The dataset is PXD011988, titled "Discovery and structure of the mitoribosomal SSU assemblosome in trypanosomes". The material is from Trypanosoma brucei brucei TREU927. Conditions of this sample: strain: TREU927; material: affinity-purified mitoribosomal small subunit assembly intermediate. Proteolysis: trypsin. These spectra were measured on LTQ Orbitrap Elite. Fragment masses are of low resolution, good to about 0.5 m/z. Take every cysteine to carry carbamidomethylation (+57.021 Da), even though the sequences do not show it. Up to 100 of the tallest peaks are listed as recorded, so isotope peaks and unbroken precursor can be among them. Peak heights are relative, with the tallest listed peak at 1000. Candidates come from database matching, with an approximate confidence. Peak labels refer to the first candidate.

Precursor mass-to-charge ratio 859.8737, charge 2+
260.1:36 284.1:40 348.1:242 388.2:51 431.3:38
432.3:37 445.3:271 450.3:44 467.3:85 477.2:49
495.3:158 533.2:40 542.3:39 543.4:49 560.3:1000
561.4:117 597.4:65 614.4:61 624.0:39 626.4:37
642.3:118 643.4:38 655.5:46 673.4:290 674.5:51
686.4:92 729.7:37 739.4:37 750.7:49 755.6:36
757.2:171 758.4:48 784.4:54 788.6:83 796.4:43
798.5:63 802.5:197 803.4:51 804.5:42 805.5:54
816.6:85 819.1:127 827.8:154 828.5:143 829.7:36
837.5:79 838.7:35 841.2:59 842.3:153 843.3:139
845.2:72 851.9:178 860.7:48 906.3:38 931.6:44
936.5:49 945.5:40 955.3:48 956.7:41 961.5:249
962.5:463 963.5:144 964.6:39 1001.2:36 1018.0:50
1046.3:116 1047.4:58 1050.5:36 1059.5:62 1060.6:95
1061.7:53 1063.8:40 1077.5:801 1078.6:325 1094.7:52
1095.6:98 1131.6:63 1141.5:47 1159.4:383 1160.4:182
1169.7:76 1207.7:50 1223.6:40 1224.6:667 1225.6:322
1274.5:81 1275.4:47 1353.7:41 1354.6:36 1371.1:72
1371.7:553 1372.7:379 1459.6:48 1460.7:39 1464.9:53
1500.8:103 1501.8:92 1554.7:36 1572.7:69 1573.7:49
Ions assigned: 260.1 y2 +LK, 388.2 y3 +Q, 445.3 y4 +G, 560.3 y5 +N[Deamidated], 673.4 y6 +L, 802.5 y7 +E, 962.5 y8 +C, 1077.5 y9 +D, 1224.6 y10 +F, 1371.7 y11 +F, 686.4 y11^2, 1500.8 y12 +E, 348.1 b3 +M[Oxidation]AE, 495.3 b4 +F, 642.3 b5 +F, 757.2 b6 +D, 1046.3 b8 +CE, 1159.4 b9 +L, 1274.5 b10 +N[Deamidated], 1459.6 b12 +GQ, 1572.7 b13 +L, 542.3 y5-H2O, 543.4 y5-NH3, 655.5 y6-H2O, 784.4 y7-H2O, 945.5 y8-NH3, 1059.5 y9-H2O, 1353.7 y11-H2O, 477.2 b4-H2O, 739.4 b6-H2O, 1141.5 b9-H2O, 467.3 a4, 614.4 a5, 851.9 precursor-NH3^2, 561.4 y5 M+1, 643.4 b5 M+1, 674.5 y6 M+1, 758.4 b6 M+1, 803.4 y7 M+1, 963.5 y8 M+1, 1047.4 b8 M+1, 1078.6 y9 M+1, 1160.4 b9 M+1, 1225.6 y10 M+1, 1275.4 b10 M+1, 1372.7 y11 M+1, 1460.7 b12 M+1, 1501.8 y12 M+1, 1573.7 b13 M+1
Interpretation: M[Oxidation]AEFFDCELN[Deamidated]GQLK
Confidence: very high
Modified residues: oxidation on M1 and deamidation on N10; Formula: C74H111N17O26S2; Theoretical neutral mass: 1717.7328 Da; Matched intensity: 73%; Backbone bonds with an ion: 12 of 13; Protein match: RESC1/2 CYTH-like domain-containing protein (28H13.250, Q586X1); Protein's organism: Trypanosoma brucei; Order taken from the database: M1-A2